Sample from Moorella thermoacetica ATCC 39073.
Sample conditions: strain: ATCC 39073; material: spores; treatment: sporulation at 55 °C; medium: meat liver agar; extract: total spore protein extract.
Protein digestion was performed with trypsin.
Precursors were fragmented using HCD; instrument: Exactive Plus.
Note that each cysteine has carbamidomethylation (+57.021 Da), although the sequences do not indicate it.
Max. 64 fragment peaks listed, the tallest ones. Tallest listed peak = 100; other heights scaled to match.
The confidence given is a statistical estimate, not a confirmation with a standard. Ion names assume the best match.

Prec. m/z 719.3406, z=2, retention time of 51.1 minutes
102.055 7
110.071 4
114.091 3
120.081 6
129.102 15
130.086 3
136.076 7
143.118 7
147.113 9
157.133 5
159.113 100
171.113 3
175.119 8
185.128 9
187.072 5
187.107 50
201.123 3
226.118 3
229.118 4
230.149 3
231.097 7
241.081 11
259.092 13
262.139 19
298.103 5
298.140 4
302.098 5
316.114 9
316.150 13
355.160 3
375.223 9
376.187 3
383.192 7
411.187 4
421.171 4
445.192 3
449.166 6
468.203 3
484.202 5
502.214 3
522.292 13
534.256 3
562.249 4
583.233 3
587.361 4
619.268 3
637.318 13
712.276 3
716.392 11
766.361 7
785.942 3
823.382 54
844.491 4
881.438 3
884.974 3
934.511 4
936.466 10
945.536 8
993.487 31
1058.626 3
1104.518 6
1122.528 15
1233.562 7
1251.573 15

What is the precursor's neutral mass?
It comes to 1436.667 Da, via (m/z − 1.00728) × 2.

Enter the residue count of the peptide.
13 residues in total.

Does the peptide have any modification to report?
Nope.

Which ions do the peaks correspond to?
147.113 = y1 +K, 262.139 = y2 +D, 375.223 = y3 +I, 522.292 = y4 +F, 637.318 = y5 +D, 766.361 = y6 +E, 823.382 = y7 +G, 936.466 = y8 +L, 993.487 = y9 +G, 1122.528 = y10 +E, 1251.573 = y11 +E, 187.107 = b2 +SV, 316.150 = b3 +E, 445.192 = b4 +E, 502.214 = b5 +G, 129.102 = y1-H2O, 130.086 = y1-NH3, 1104.518 = y10-H2O, 1233.562 = y11-H2O, 298.140 = b3-H2O, 484.202 = b5-H2O, 159.113 = a2, 143.118 = int. GL-CO, 171.113 = int. GL, 187.072 = int. EG, 201.123 = int. VE-CO, 229.118 = int. VE, 231.097 = int. EE-CO, 241.081 = int. EE-H2O, 259.092 = int. EE, 298.103 = int. EEG-H2O, 302.098 = int. GED, 316.114 = int. EEG, 376.187 = int. DFI, 449.166 = int. GEDF, 102.055 = E immonium, 120.081 = F immonium

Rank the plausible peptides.
#1 SVEEGLGEDFIDK 99%

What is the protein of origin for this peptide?
Carbon monoxide dehydrogenase/acetyl-CoA synthase subunit alpha (P27988), residues 686 to 698; number of other genes with the same peptide: 1.

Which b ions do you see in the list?
b2, b3, b4 and b5.

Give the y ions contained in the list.
y1, y2, y3, y4, y5, y6, y7, y8, y9, y10 and y11.